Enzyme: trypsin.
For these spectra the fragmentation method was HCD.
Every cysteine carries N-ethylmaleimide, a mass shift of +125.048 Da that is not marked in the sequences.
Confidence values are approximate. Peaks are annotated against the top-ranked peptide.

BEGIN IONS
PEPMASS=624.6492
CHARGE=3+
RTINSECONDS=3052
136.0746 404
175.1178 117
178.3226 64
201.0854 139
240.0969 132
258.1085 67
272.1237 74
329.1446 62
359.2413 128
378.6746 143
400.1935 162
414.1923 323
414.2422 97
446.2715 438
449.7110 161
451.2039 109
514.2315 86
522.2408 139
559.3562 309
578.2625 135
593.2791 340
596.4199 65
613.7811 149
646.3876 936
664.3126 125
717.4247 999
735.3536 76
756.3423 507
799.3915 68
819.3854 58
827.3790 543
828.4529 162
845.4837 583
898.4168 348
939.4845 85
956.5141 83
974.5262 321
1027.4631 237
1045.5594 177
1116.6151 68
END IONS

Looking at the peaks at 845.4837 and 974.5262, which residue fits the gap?
For a gap of 129.0425, the match is glutamate (E), with residue mass 129.0426.

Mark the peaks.
136.0746 (Imm-Y), 175.1178 (y1), 201.0854 (internal AE), 240.0969 (internal EQ-18), 258.1085 (internal EQ), 272.1237 (internal AAE), 329.1446 (internal AEQ), 359.2413 (y3), 378.6746 (b8^2), 414.1923 (b9^2), 414.2422 (y8-18^2), 446.2715 (y4), 449.7110 (b10^2), 451.2039 (b5), 514.2315 (b11^2), 522.2408 (b6), 559.3562 (y5), 578.2625 (b12^2), 593.2791 (b7), 613.7811 (b13^2), 646.3876 (y6), 717.4247 (y7), 756.3423 (b8), 827.3790 (b9), 828.4529 (y8-17), 845.4837 (y8), 898.4168 (b10), 956.5141 (y9-18), 974.5262 (y9), 1027.4631 (b11), 1045.5594 (y10)

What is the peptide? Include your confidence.
AGHNAAAYAAEQASLSALR
Probability correct: 0.99

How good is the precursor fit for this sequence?
The calculated m/z comes out at 624.6501, for an error of -1.5 ppm.

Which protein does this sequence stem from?
BY PROTMAP: gi|342321222|gb|EGU13157.1| Nucleoporin [Rhodotorula glutinis ATCC 204091] (FGENESH: predicted gene_12.65, A0A0K3CK19, Rhodotorula toruloides), residues 1308 to 1326; number of other genes with the same peptide: 3.

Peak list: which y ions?
y1, y3, y4, y5, y6, y7, y8, y9 and y10.